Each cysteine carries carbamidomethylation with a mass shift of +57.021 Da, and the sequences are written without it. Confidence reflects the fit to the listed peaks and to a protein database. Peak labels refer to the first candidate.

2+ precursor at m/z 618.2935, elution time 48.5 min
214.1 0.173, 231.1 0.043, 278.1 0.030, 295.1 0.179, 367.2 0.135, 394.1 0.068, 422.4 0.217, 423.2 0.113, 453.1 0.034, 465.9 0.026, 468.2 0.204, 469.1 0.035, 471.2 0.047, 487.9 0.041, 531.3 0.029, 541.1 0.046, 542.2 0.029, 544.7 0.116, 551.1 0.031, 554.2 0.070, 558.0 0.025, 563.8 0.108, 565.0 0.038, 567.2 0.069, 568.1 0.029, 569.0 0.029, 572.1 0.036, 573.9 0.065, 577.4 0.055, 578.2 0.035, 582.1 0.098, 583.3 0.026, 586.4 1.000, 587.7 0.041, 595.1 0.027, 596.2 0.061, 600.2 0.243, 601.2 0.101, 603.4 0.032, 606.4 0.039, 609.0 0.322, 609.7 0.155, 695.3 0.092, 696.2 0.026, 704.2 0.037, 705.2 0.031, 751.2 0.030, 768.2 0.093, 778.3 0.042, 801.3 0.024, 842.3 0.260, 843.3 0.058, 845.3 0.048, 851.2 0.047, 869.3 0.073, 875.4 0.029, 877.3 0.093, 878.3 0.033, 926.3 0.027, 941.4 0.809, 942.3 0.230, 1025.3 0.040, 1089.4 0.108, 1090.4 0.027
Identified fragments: y3 (367.2); y4 (468.2); y5 (567.2); y6 (695.3); y7 (842.3); y8 (941.4); y8(2+) (471.2); y9(2+) (544.7); b2 (295.1); b3 (394.1); b4 (541.1); b6 (768.2); b7 (869.3); b8 (926.3); b9 (1089.4); b6-NH3 (751.2); b7-H2O (851.2); parent-H2O(2+) (609.0); y4 iso1 (469.1); y5 iso1 (568.1); y6 iso1 (696.2); y7 iso1 (843.3); y8 iso1 (942.3); b9 iso1 (1090.4)
First choice: FM[Oxidation]VM[Oxidation]QVTGYK (prob. 99%)
Mods: oxidation on M2 and oxidation on M4
Molecular formula: C55H86N12O16S2
Calculated mass: 1234.5726 Da
Error: -0.1 ppm
Bond coverage: 9 of 9
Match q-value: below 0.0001
From protein: Uncharacterized lipoprotein YeaY (yeaY, P0AA91)
Position in protein: 136-145
Protein's organism: Escherichia coli
Stretches of unproven order: none

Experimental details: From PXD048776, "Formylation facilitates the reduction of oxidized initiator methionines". Material from Escherichia coli was analysed. Experimental condition: method: C18 nanoLC, Orbitrap Fusion Lumos, positive mode, DDA CID. For digestion, trypsin was used. Fragmentation | CID. MS2 resolution: low (0.5 m/z tolerance).